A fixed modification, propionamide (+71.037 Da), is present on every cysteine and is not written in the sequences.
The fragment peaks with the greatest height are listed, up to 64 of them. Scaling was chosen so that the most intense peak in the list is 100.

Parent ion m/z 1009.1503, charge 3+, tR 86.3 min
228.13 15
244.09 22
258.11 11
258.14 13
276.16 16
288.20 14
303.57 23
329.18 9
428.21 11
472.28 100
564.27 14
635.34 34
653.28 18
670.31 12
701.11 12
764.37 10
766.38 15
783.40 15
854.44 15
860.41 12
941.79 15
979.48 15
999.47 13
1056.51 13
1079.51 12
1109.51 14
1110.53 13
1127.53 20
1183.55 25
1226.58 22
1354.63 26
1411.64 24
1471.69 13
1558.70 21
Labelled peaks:
y2 +EK: 276.16
y4 +PV: 472.28
y5 +Y: 635.34
y6 +E: 764.37
y8 +NT: 979.48
y10 +GF: 1183.55
y13 +GGN: 1411.64
y14 +F: 1558.70
b3 +AGD: 244.09
b5 +IA: 428.21
b7 +NQ: 670.31
b8 +L: 783.40
b9 +A: 854.44
b11 +SD: 1056.51
b12 +A: 1127.53
b13 +V: 1226.58
b14 +Q: 1354.63
y2-H2O: 258.14
b7-NH3: 653.28
b8-NH3: 766.38
b12-H2O: 1109.51
b12-NH3: 1110.53
int(VQ): 228.13
Putative peptide: AGDIANQLASDAVQIFGGNGFNTEYPVEK, probability 0.99
Mods: none; Mass error: -5.8 ppm; Intensity explained: 77%; Protein: Medium-chain specific acyl-CoA dehydrogenase, mitochondrial (ACADM, Q3SZB4); Species: Bos taurus; Residues whose order the peaks leave open: A1-D3, I4-A5, N6-Q7, S10-D11, G17-N19, G20-F21, N22-T23, P26-V27, E28-K29

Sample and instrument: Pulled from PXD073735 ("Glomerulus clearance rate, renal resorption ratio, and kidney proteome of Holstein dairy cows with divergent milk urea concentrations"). Taxonomy: Bos taurus. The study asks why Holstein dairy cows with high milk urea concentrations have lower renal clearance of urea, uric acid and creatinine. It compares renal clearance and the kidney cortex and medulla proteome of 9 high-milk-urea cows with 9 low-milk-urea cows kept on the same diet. Experimental condition: strain: German Holstein; material: kidney cortex and medulla; medium: total mixed ration, 15% crude protein. Proteolysis was carried out with trypsin. Tandem mass spectra were obtained on Q Exactive HF.